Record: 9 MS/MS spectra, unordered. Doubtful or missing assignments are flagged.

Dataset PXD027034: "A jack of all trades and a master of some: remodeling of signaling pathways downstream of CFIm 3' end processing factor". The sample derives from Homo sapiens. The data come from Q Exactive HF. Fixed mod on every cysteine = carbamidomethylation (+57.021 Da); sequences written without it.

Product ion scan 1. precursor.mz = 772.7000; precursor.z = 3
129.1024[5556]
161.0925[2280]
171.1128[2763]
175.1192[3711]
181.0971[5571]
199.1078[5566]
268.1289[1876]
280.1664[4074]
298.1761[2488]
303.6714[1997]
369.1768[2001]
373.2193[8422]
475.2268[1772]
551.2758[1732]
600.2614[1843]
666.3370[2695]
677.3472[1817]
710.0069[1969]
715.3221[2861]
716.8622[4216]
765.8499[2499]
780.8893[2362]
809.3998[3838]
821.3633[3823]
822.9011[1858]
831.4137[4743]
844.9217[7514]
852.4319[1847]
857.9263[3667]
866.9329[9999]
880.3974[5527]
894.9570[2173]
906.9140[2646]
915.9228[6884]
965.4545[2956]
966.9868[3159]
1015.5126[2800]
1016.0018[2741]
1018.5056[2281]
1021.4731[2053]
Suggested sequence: not identified

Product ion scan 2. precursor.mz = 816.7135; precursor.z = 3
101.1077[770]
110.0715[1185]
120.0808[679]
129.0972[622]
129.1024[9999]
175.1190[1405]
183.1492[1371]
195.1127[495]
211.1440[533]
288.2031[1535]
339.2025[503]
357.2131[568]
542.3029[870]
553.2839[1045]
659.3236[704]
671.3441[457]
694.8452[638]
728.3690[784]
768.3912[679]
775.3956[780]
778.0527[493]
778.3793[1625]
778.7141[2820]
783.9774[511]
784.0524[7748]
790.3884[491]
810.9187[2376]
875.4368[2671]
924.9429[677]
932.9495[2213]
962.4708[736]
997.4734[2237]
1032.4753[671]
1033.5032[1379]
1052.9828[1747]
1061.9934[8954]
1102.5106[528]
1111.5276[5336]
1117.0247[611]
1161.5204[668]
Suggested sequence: KVEEDEAGGRFVAFSGEGQS[+79.9663]LR (probable)
Source protein: Ubiquitin recognition factor in ER-associated degradation protein 1 (UFD1, Q92890)
Fragment matches:
101.1077 → a(1)
120.0808 → imm. F
175.1190 → y(1)
211.1440 → b(2)-NH3
288.2031 → y(2)
339.2025 → b(3)-H2O
357.2131 → b(3)
542.3029 → y(5)-H3PO4
659.3236 → b(12)++
671.3441 → y(6)-H3PO4
694.8452 → b(13)++
728.3690 → y(7)-H3PO4
775.3956 → y(15)-H3PO4++
784.0524 → prec-H3PO4+++
810.9187 → y(16)-H3PO4++
875.4368 → y(17)-H3PO4++
932.9495 → y(18)-H3PO4++
962.4708 → y(9)-H3PO4
997.4734 → b(19)++
1033.5032 → y(10)-H3PO4
1061.9934 → y(20)-H3PO4++
1111.5276 → y(21)-H3PO4++

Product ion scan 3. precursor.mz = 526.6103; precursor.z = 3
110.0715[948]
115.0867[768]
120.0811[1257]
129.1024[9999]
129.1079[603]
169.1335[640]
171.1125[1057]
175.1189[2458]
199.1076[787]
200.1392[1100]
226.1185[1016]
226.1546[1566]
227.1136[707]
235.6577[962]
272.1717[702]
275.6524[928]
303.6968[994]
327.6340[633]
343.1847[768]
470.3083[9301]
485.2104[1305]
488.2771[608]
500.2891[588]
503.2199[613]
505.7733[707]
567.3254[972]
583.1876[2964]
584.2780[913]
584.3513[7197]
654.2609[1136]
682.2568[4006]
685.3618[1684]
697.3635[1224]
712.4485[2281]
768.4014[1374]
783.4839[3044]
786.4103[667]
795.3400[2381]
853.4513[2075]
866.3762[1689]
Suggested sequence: SRS[+79.9663]GDVLAKNPVVR (likely) / S[+79.9663]RSGDVLAKNPVVR (unlikely)
Positional isomers that this scan does not fully resolve.
Source protein: Proline-rich protein 5 (PRR5, P85299)
Fragment matches, assuming the first:
175.1189 → y(1)
200.1392 → AK internal
227.1136 → b(2)-NH3
235.6577 → y(4)++
470.3083 → y(4)
485.2104 → b(5)-H3PO4
505.7733 → b(10)-H3PO4++
567.3254 → y(5)-NH3
583.1876 → b(5)
584.2780 → b(6)-H3PO4
584.3513 → y(5)
654.2609 → a(6)
682.2568 → b(6)
697.3635 → b(7)-H3PO4
712.4485 → y(6)
768.4014 → b(8)-H3PO4
783.4839 → y(7)
795.3400 → b(7)
866.3762 → b(8)

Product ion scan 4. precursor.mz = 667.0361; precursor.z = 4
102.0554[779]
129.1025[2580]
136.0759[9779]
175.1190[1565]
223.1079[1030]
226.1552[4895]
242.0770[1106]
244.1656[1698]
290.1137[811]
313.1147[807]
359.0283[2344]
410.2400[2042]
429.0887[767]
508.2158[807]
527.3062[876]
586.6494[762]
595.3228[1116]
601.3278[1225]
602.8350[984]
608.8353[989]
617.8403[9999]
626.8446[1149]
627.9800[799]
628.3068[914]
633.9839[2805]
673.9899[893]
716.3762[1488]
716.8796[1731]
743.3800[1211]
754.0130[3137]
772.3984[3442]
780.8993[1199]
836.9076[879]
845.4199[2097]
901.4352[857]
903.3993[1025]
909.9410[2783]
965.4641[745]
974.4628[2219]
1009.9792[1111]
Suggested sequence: unknown

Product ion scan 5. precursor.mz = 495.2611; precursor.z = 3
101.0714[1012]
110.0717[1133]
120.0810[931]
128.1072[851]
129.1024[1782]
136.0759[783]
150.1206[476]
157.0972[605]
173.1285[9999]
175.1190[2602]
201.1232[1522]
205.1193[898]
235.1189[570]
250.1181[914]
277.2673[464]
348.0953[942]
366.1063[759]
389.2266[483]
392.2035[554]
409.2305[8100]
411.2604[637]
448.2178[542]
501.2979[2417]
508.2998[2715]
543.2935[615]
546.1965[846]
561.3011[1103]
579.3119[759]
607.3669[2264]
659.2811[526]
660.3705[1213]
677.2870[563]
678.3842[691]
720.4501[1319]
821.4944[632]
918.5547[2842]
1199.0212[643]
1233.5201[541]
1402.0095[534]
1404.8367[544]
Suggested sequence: TVPST[+79.9663]PTLVVPHR (probable)
Source protein: Nucleoprotein TPR (TPR, P12270)
Fragment matches:
110.0717 → imm. H
173.1285 → a(2)
175.1190 → y(1)
201.1232 → b(2)
205.1193 → y(3)++
235.1189 → PH internal
348.0953 → PST[+79.9663]-H2O internal
366.1063 → PST[+79.9663] internal
392.2035 → y(3)-NH3
409.2305 → y(3)
411.2604 → PTLV internal
501.2979 → y(9)-H3PO4++
508.2998 → y(4)
607.3669 → y(5)
677.2870 → PST[+79.9663]PTL internal
720.4501 → y(6)
821.4944 → y(7)
918.5547 → y(8)

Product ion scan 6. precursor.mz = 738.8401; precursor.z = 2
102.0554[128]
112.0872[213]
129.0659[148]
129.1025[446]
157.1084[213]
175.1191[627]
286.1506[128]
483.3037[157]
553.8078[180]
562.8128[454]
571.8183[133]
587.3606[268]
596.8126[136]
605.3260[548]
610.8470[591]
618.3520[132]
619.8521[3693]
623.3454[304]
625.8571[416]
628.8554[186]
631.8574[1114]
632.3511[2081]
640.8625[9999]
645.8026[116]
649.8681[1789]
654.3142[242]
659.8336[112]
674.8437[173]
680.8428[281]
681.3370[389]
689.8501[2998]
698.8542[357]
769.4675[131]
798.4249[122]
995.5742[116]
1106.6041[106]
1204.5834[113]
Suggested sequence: not identified

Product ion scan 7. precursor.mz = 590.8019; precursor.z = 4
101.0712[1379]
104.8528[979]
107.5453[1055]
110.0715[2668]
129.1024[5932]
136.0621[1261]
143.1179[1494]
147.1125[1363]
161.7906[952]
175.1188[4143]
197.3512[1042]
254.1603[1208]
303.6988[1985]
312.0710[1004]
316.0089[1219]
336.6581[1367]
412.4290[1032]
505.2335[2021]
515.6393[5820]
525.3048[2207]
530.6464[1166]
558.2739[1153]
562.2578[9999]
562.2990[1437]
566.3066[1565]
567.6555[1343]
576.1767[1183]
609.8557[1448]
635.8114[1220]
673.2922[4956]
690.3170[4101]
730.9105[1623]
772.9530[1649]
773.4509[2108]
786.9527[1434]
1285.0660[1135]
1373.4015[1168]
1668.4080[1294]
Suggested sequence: no peptide assigned

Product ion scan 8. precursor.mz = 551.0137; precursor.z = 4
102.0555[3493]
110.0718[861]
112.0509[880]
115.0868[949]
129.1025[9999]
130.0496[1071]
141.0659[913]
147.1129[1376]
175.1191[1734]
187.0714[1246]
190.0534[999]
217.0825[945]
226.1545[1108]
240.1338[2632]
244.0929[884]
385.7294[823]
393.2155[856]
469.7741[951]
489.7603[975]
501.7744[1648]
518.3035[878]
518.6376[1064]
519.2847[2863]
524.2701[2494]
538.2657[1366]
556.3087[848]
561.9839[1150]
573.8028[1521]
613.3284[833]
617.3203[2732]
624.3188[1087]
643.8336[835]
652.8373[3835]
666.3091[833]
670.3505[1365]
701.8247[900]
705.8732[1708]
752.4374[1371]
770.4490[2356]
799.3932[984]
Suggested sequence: KLGAGEGGEASVS[+79.9663]PEKTSTTSK (confident)
Source protein: Treacle protein (TCOF1, Q13428)
Fragment matches:
102.0555 → imm. E
129.1025 → y(1)-H2O
147.1129 → y(1)
244.0929 → GEG internal
489.7603 → y(9)++
524.2701 → y(10)-H3PO4++
556.3087 → b(6)
573.8028 → y(11)-H3PO4++
613.3284 → b(7)
617.3203 → y(12)-H3PO4++
624.3188 → y(6)
652.8373 → y(13)-H3PO4++
666.3091 → y(12)++
670.3505 → b(8)
701.8247 → y(13)++
799.3932 → b(9)

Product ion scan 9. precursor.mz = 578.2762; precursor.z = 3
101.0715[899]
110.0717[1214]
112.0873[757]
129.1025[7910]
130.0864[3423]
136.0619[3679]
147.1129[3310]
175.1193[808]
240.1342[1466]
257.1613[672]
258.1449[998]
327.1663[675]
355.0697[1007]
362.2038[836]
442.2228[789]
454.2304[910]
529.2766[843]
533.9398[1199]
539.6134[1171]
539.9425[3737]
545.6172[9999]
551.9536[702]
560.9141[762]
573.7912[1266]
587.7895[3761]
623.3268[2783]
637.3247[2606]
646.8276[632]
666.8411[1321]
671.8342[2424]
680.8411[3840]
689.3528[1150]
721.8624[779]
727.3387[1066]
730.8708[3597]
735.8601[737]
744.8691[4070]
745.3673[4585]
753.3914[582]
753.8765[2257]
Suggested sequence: S[+79.9663]GSLERDRPGHVSQK (possible) / SGS[+79.9663]LERDRPGHVSQK (unlikely)
Positional isomers that this scan does not fully resolve.
Source protein: RNA-binding protein 12B (RBM12B, Q8IXT5)
Fragment matches, assuming the first:
101.0715 → imm. Q
110.0717 → imm. H
112.0873 → imm. R-NH3
129.1025 → y(1)-H2O
130.0864 → y(1)-NH3
147.1129 → y(1)
257.1613 → y(2)-H2O
258.1449 → y(2)-NH3
327.1663 → b(4)-H3PO4
362.2038 → y(3)
442.2228 → b(8)-H3PO4++
545.6172 → prec-H3PO4+++
587.7895 → b(11)-H3PO4++
637.3247 → y(6)-H2O
680.8411 → b(13)-H3PO4++
727.3387 → b(7)-H3PO4
744.8691 → b(14)-H3PO4++
745.3673 → b(14)-H3PO4++ M+1